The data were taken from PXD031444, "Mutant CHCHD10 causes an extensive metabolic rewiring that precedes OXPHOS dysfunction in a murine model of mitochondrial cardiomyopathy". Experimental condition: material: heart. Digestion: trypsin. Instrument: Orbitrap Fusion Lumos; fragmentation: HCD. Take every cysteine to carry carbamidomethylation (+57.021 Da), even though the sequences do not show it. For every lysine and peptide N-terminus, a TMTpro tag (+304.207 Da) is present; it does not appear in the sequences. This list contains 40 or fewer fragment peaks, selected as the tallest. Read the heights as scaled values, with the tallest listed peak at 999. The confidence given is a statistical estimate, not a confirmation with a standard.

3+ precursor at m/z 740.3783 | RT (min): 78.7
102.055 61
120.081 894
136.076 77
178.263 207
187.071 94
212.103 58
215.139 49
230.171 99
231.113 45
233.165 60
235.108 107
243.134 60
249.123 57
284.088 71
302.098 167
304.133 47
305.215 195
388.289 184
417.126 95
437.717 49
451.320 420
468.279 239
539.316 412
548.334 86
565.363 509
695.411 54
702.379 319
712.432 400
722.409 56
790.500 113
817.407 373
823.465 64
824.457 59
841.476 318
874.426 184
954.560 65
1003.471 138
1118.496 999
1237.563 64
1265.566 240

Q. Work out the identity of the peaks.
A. 451.320: y(1) | 565.363: y(2) | 712.432: y(3) | 841.476: y(4) | 954.560: y(5) | 468.279: b(1) | 539.316: b(2) | 702.379: b(3) | 817.407: b(4) | 874.426: b(5) | 1003.471: b(6) | 1118.496: b(7) | 1265.566: b(8) | 548.334: y(2)-NH3 | 695.411: y(3)-NH3 | 823.465: y(4)-H2O | 1237.563: a(8) | 187.071: int(GE) | 215.139: int(IE-CO) | 235.108: int(AY) | 243.134: int(IE) | 284.088: int(DGE-H2O) | 302.098: int(DGE) | 417.126: int(DGED) | 102.055: E immonium | 120.081: F immonium | 136.076: Y immonium | 305.215: whole tag

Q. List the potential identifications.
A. YAYDGEDFIEFNK - 99%

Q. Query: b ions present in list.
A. b1, b2, b3, b4, b5, b6, b7 and b8.